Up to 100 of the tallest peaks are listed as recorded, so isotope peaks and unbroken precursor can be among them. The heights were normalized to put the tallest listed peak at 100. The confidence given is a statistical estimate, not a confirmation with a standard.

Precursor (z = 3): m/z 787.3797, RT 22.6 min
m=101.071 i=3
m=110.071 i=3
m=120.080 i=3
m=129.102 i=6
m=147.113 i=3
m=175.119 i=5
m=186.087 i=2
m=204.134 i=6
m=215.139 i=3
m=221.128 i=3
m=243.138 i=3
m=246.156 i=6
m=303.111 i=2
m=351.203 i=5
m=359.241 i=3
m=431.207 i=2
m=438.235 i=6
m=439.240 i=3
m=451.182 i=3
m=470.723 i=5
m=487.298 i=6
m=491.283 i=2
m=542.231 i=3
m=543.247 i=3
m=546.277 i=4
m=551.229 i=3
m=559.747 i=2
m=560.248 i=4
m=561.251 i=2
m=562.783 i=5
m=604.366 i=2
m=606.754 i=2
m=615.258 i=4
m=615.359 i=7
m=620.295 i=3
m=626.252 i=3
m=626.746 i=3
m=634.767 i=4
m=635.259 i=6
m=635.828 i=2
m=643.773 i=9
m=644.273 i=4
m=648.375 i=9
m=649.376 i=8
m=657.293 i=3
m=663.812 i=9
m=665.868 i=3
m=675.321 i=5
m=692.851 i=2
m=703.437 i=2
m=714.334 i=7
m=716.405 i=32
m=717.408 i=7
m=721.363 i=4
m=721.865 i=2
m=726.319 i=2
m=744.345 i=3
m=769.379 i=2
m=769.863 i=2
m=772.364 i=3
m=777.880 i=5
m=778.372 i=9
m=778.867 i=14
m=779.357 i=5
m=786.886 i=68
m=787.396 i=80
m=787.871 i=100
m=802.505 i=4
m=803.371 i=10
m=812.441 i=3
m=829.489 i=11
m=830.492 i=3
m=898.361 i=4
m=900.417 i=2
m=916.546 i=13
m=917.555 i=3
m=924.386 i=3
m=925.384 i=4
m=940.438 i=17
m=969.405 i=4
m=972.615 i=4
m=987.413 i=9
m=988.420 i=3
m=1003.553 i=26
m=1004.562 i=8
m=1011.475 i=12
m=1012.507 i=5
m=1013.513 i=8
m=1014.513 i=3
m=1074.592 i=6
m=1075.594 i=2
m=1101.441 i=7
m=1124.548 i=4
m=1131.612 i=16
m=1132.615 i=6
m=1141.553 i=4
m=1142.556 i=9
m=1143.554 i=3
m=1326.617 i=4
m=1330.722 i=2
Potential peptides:
1) EYIHNSGDANQGASSITQQLAR - 0.75
2) EYLHNSGDANQGASSITQQLAR - 0.20
Neutral mass: 2359.117 Da
Fragment assignments, taking the likeliest candidate: 175.12: y1 | 246.16: y2 | 359.24: y3 | 487.30: y4 | 615.36: y5 | 716.41: y6 | 829.49: y7 | 1003.55: y9 | 1074.59: y10 | 1131.61: y11 | 657.29: b5 | 987.41: b9 | 551.23: b10++ | 615.26: b11++ | 643.77: b12++ | 726.32: b6-H2O | 898.36: b8-H2O | 969.41: b9-H2O | 542.23: b10-H2O++ | 606.75: b11-NH3++ | 634.77: b12-H2O++ | 635.26: b12-NH3++ | 101.07: immonium Q | 110.07: immonium H | 644.27: b12++ isotope | 717.41: y6 isotope | 830.49: y7 isotope | 988.42: b9 isotope | 1004.56: y9 isotope | 1075.59: y10 isotope | 1132.62: y11 isotope
Probable second peptide in the scan: MGNKESNYPLSFGK (2+), giving 147.11: y1 | 204.13: y2 | 303.11: b3 | 351.20: y3 | 431.21: b4 | 438.24: y4 | 560.25: b5 | 648.38: y6 | 924.39: b8 | 1012.51: y9 | 1141.55: y10

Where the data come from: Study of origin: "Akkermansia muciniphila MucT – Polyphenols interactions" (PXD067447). The sample under study is from Akkermansia muciniphila ATCC BAA-835. Sample details: strain: MucT (ATCC BAA-835); material: cells; medium: basal medium; treatment: vehicle control; time: 21 h. The sample was digested using trypsin. Instrument = Orbitrap Exploris 480; fragmentation = HCD.